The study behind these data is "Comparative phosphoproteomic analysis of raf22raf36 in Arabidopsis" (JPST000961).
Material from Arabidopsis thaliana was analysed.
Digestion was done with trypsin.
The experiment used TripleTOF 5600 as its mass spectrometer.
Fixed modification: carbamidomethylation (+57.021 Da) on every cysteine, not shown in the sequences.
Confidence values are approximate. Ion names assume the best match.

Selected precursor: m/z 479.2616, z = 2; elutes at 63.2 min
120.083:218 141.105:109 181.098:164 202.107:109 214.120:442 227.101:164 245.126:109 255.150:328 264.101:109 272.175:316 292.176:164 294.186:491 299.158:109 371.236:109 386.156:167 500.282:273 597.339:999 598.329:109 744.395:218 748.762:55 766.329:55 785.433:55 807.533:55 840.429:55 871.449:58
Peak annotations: 597.339 y5; 214.120 b2; 255.150 y2-NH3; 272.175 y2; 500.282 y4; 120.083 imm. F; 744.395 y6; 227.101 int PE; 245.126 int FP; 371.236 y3; 840.429 y7-H2O
Possible identities:
- VNFPEVPR: 0.99
Modified residues: none; Elemental formula: C44H68N12O12; Calculated mass: 956.5080 Da; Precursor error: +0.7 ppm; Precursor neutral mass: 956.509 Da; Stretches of unproven order: V1-N2, P7-R8